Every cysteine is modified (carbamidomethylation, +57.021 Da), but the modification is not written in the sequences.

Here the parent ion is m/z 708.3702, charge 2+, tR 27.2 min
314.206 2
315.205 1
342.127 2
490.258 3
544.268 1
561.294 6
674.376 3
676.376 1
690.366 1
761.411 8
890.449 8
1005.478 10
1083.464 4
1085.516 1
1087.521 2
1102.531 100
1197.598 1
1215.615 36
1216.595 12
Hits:
* TVIPDESIASVER | 0.99
Modified residues: none
Calculated mass: 1414.7304 Da
Precursor error: -3.2 ppm
Intensity explained: 89%
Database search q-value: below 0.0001
Source protein: Isocitrate dehydrogenase [NAD] subunit 2, mitochondrial (PDIGIT_LOCUS154, A0A9W4XFY5)
Protein's organism: Periconia digitata
Measured neutral mass: 1414.726 Da
Peak labels:
- b3, 314.21
- internal-PDE, 342.13
- y4, 490.26
- y5-NH3, 544.27
- y5, 561.29
- y6, 674.38
- y7, 761.41
- y8, 890.45
- y9, 1005.48
- y10, 1102.53
- y11-H2O, 1197.60
- y11, 1215.62

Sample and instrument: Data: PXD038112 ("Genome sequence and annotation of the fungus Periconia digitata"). Organism: Periconia digitata. Recorded for this sample: strain: Y3 (CNCM I-4278); material: mycelium. Cleaved with trypsin. Source instrument: timsTOF Pro.